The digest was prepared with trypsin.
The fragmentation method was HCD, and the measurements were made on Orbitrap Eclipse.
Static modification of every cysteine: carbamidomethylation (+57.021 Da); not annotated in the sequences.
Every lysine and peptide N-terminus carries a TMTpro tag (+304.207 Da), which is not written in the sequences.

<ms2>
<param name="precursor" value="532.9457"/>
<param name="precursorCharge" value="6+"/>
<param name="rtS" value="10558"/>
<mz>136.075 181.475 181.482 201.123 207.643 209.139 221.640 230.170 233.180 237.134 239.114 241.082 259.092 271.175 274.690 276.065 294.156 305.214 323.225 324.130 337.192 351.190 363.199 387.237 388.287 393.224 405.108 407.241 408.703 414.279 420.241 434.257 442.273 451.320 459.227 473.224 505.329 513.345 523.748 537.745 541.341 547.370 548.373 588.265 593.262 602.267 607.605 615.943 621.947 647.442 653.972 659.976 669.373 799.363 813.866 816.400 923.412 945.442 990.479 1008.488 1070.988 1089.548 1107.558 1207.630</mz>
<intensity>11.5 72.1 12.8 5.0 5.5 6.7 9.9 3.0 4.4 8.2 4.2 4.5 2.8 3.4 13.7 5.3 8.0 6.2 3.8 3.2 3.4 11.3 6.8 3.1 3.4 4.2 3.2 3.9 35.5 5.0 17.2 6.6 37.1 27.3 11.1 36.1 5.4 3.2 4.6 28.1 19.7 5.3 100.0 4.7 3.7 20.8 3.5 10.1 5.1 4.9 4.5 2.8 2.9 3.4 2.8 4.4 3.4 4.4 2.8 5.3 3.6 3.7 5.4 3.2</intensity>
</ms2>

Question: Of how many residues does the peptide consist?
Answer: The peptide is 22 residues long.

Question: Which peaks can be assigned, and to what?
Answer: 136.075 imm(Y) | 209.139 int(VH-CO) | 221.640 b1 2+ | 237.134 int(VH) | 239.114 int(HT) | 241.082 int(EE-H2O) | 259.092 int(EE) | 271.175 b2 2+ | 274.690 y2 2+ | 276.065 int(CD) | 294.156 int(GVH) | 305.214 tag ion | 324.130 int(EGH) | 351.190 b3 2+ | 393.224 int(GVHV) | 405.108 int(CDE) | 407.241 int(IGVH) | 408.703 b4 2+ | 414.279 a1 | 442.273 b1 | 451.320 y1 | 473.224 b5 2+ | 513.345 a2 | 537.745 b6 2+ | 541.341 b2 | 548.373 y2 | 588.265 b12 3+ | 593.262 b7-H2O 2+ | 602.267 b7 2+ | 621.947 b13 3+ | 647.442 y3 | 816.400 b4 | 923.412 b13-H2O 2+ | 945.442 b5

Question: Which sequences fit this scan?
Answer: HVCDEEEVEGHHTIYIGVHVPK
Assignment confidence: near certain, 99%